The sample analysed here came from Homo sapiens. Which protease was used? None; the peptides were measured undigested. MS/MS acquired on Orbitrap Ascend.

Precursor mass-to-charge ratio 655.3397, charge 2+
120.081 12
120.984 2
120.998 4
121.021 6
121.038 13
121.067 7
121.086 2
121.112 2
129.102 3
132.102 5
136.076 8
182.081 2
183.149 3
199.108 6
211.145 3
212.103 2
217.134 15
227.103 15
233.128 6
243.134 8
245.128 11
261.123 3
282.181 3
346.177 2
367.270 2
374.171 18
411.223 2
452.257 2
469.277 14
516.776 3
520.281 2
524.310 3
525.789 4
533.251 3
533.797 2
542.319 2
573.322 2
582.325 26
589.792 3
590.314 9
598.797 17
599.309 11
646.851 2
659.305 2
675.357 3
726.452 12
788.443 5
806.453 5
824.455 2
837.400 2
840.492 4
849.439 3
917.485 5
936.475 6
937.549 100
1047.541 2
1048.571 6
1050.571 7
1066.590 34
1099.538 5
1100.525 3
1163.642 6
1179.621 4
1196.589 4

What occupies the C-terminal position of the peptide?
Leucine or isoleucine, symbol L/I.

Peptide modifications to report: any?
No, none to report.

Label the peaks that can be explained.
  374.171 y3-H2O
  598.797 y10^2
  136.076 imm Y
  936.475 y8
  132.102 y1
  1099.538 y9
  1196.589 y10
  589.792 b10^2
  849.439 y7
  183.149 a2
  211.145 b2
  1047.541 b9
  520.281 y4
  659.305 b6-H2O

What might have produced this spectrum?
IPYSESIKEML
Posterior probability: 0.99
Apparently also in the isolation window: FPEPNPRVIEL, charge 2, m/z 655.86; its peaks: b2 245.128, y6 726.452, y7 840.492, y8 937.549, b9 1050.571, y9 1066.590, y10 1163.642, b10 1179.621